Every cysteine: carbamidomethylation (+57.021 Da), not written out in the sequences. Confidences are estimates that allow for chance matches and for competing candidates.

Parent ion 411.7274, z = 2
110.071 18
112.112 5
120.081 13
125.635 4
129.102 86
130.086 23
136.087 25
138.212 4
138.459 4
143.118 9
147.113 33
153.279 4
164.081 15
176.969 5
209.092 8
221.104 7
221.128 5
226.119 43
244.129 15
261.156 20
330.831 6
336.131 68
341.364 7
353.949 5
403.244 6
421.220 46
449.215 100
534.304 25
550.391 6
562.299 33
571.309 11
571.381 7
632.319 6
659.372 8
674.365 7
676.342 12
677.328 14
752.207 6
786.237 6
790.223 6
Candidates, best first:
1) (+26)-HGDLLNK, 0.85
Modifications: an acetaldehyde adduct on the N-terminus
Calculated mass: 821.4396 Da
Mass error: +0.8 ppm
Share of listed intensity explained: 73%
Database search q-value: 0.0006
Taxon: Flavobacterium johnsoniae
Order taken from the database: none
Marked peaks:
m/z 449.215: b4
m/z 129.102: y1-H2O
m/z 336.131: b3
m/z 421.220: a4
m/z 147.113: y1
m/z 562.299: b5
m/z 136.087: a1
m/z 534.304: a5
m/z 130.086: y1-NH3
m/z 261.156: y2
m/z 110.071: imm H
m/z 164.081: b1
m/z 244.129: y2-NH3
m/z 676.342: b6
m/z 659.372: y6
m/z 221.104: b2

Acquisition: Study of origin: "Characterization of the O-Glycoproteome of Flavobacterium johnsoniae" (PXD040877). The biological source of the sample is Flavobacterium johnsoniae UW101. Experimental condition: strain: UW101; extract: SDS-PAGE gel bands, trypsin digest. Digestion was done with trypsin. Instrument for these spectra: Orbitrap Fusion Lumos.